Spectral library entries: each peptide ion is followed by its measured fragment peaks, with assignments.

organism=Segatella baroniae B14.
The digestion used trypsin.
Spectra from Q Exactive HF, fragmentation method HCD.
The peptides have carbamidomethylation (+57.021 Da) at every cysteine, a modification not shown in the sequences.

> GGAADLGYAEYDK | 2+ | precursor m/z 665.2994
101.072 8
102.055 11 E immonium
110.072 14
119.050 6
120.081 16
129.103 55 y1-H2O
130.086 14 y1-NH3
136.076 100 Y immonium
141.066 15
147.113 27 y1
158.093 6 a3
159.077 6 int. AD-CO
159.092 21
175.119 9
184.072 6
186.088 35 b3
187.071 11 int. AD
200.104 6 int. GAA
202.084 7
212.067 6
212.104 7
223.108 10
226.083 8
226.119 19
229.093 6
230.078 8
244.094 8
249.161 9
257.125 6 b4
258.109 6 int. AAD
260.197 6
262.141 10 y2
265.119 12 int. EY-CO
279.096 6 int. YD
293.112 10 int. EY
301.116 6
313.151 6
315.131 9 int. GAAD
316.120 6
354.140 8 b5-H2O
372.152 8 b5
425.203 17 y3
456.189 11
484.182 13
488.281 7
498.304 6
554.247 9 y4
625.287 15 y5
647.304 9
656.817 33
714.347 7
731.372 36
788.358 11 y6
815.432 9
830.441 20
845.368 48 y7
930.545 6
943.489 7
958.456 18 y8
1016.521 12
1053.429 7
1073.465 19
1144.522 7 y10
1145.528 7 y10+i
Confidence: 99%

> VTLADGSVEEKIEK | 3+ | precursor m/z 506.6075
111.092 7
120.081 30
128.107 66
129.102 47 y1-H2O
130.087 22 y1-NH3
136.076 19
138.092 14
141.066 10
143.118 7
147.113 34 y1
155.118 11
157.134 38 int. LA-CO
173.129 86 a2
183.113 26 b2-H2O
185.129 24 int. LA
187.072 12 int. AD
187.144 100 int. TL-CO
197.129 15 int. TL-H2O
201.124 48 b2
215.139 42 int. TL
234.124 19
240.135 14
242.077 9 int. DGS-H2O
244.093 8 int. ADG
258.145 23 y2-H2O
260.088 11 int. DGS
276.156 18 y2
296.196 17 b3-H2O
300.156 11 int. LAD
313.115 11
331.124 7 int. ADGS
387.189 7 int. EEK
389.240 18 y3
437.748 9 y7^2
481.266 9 y8^2
500.270 12 b5
509.775 43 y9^2
517.336 24 y4
558.282 11 y10-H2O^2
567.288 47 y10^2
593.803 15 y11-H2O^2
602.807 66 y11^2
629.309 7
636.303 7
637.305 11
646.379 33 y5
650.345 7 y12-H2O^2
659.350 29 y12^2
686.332 7
700.339 7
709.876 14 y13^2
743.394 9 b8
750.391 17
757.411 14 y6-H2O
775.421 65 y6
858.420 12
874.490 38 y7
929.459 12
961.523 19 y8
987.466 9
1018.544 42 y9
1058.505 9
1133.570 52 y10
1204.608 47 y11
Confidence: 99%

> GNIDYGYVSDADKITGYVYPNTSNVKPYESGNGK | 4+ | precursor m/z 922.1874
285.155 11 b3
320.161 10 int. GYV
336.118 14 int. DYG
383.156 14 b4-NH3
400.184 17 b4
462.230 19 y5
487.177 26
488.189 9
489.278 19
499.179 9 int. DYGY
518.224 12
563.242 13 b5
602.364 10
613.294 17 int. PNTSNV
741.392 11
783.331 9 b7
787.880 23 y15-NH3^2
796.389 97 y15^2
834.365 10 y8-NH3
844.465 12
851.389 100 y8
869.411 15 y16-NH3^2
877.920 53 y16^2
927.456 12 y17^2
935.456 15 y26^3
949.462 9
951.442 11
958.506 32
968.481 13 y27^3
979.484 35 y9
1023.163 14
1037.497 18 y19^2
1041.838 22 y29^3
1042.171 46 y29^3+i
1050.511 20
1078.553 10 y10
1079.542 10
1088.022 24 y20^2
1088.522 37 y20^2+i
1096.194 10 y30^3
1096.522 28 b20^2
1128.614 33
1129.603 23
1130.580 10
1134.536 14 y31^3
1144.570 10 y21^2
1192.597 11 y11
1209.596 9
1213.574 15
1227.578 11
1243.638 58
1270.590 10
1279.627 17 y12
1312.640 12
1356.723 23
1369.659 11
1380.669 11 y13
1402.690 13
1452.706 9
1494.718 10 y14
1532.727 18
1574.745 16 y15-NH3
1591.772 70 y15
1754.838 12 y16
Confidence: 99%

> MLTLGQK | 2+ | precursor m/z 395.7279
56.050 25
60.701 2
61.011 8
74.061 6 T immonium
75.056 1
84.045 2 Q-NH3 immonium
84.081 5 K-NH3 immonium
86.097 17 L/I immonium
101.071 3 Q immonium
104.053 68 M immonium
129.102 13 y1-H2O
130.086 4 y1-NH3
143.118 2
147.113 13 y1
169.061 1
169.133 2
172.115 34
186.087 4 int. GQ
187.144 9 int. LT-CO
197.128 2 int. LT-H2O
200.139 1
215.139 12 int. LT
217.137 100 a2
221.128 2
240.133 3
245.132 15 b2
251.151 1
257.160 4 y2-H2O
258.144 6 y2-NH3
272.160 2 int. TLG
275.171 4 y2
289.187 5
297.155 3
299.171 3 int. LGQ
310.212 1
315.166 4 y3-NH3
321.203 2 y6-H2O^2
328.169 3 b3-H2O
332.192 32 y3
346.179 3 b3
362.723 2
371.727 3
386.723 1 precursor-H2O^2
400.220 4 int. TLGQ
428.250 1 y4-NH3
445.276 16 y4
493.275 1
495.293 1
502.298 2
528.308 2 y5-H2O
529.303 2 y5-NH3
546.324 51 y5
556.309 3
641.400 4 y6-H2O
642.392 1
659.408 17 y6
669.395 1
Confidence: 99%

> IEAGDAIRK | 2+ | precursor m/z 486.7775
69.070 2
70.066 6
72.081 69
84.045 16 E-H2O immonium
84.081 21 K-NH3 immonium
86.097 100 L/I immonium
87.056 4
101.071 21
102.055 3 E immonium
110.072 2
129.102 37 y1-H2O
130.087 9 y1-NH3
131.118 4
136.076 2
147.113 13 y1
175.119 2
185.165 57
209.092 4
213.160 13
215.139 24 a2
216.097 3
226.119 11
242.150 4
243.133 19 b2
244.130 7
261.156 15
330.196 2 y6^2
337.151 2
343.173 3
365.714 6 y7^2
371.204 2
372.187 4
409.868 5
410.201 3
420.196 2
421.231 6 y8-H2O^2
430.235 4 y8^2
454.205 6
466.242 3
471.233 2
476.248 4
484.225 2
541.247 2
541.747 3
547.283 3
550.761 3
559.275 21
597.271 2
602.327 5
605.787 4
614.300 7
614.792 17
623.304 23
659.384 7 y6
671.334 2
679.846 7
682.301 2
730.422 25 y7
753.339 3
770.364 2
775.377 3
857.396 3
859.463 6 y8
985.453 2
Confidence: 95%